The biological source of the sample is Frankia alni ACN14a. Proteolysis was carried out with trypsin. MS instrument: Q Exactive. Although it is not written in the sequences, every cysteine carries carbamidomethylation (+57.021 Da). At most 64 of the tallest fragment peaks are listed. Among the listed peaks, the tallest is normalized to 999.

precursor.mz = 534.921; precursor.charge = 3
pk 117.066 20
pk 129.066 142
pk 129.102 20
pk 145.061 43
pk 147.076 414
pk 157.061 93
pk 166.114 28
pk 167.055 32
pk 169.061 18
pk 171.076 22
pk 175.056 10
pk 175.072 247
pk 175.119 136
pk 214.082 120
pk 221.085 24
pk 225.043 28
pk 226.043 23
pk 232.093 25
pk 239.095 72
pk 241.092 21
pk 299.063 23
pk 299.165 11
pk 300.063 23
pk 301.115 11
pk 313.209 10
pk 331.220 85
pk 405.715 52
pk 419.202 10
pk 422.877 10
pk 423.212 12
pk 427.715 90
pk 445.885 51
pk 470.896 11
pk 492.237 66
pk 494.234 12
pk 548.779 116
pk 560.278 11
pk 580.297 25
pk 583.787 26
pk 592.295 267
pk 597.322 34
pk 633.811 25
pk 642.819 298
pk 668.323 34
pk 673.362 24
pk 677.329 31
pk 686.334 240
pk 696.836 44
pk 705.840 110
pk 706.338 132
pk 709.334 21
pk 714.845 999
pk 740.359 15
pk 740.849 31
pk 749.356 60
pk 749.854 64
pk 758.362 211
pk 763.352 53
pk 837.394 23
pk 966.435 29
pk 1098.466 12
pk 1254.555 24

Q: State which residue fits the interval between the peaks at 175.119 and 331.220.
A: A difference of 156.101 is observed; it matches arginine (R), residue mass 156.101.

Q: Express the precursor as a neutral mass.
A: 1601.741 Da = 3 × (m/z − 1.00728).

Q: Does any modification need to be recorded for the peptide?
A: No.

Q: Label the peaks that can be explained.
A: 175.119 -> y1 +R; 331.220 -> y2 +R; 166.114 -> y2++; 597.322 -> y4 +HE; 299.165 -> y4++; 427.715 -> y6++ +QE; 492.237 -> y7++ +E; 548.779 -> y8++ +L; 592.295 -> y9++ +S; 642.819 -> y10++ +T; 686.334 -> y11++ +S; 714.845 -> y12++ +G; 758.362 -> y13++ +S; 175.072 -> b2 +SS; 232.093 -> b3 +G; 313.209 -> y2-H2O; 580.297 -> y4-NH3; 709.334 -> y5-NH3; 837.394 -> y6-NH3; 419.202 -> y6-NH3++; 966.435 -> y7-NH3; 583.787 -> y9-NH3++; 633.811 -> y10-H2O++; 677.329 -> y11-H2O++; 705.840 -> y12-H2O++; 706.338 -> y12-NH3++; 749.356 -> y13-H2O++; 749.854 -> y13-NH3++; 157.061 -> b2-H2O; 214.082 -> b3-H2O; 301.115 -> b4-H2O; 147.076 -> a2; 117.066 -> int SG-CO; 145.061 -> int SG; 423.212 -> int HER

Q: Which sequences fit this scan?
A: SSGSTSLEQEHERR [99%]

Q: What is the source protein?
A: ABC transporter ATP-binding protein (FRAAL1581, Q0RQD9), residues 166 to 179.

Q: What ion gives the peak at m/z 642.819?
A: m/z 642.819 is y10++: the last 10 residues (TSLEQEHERR), charge 2+.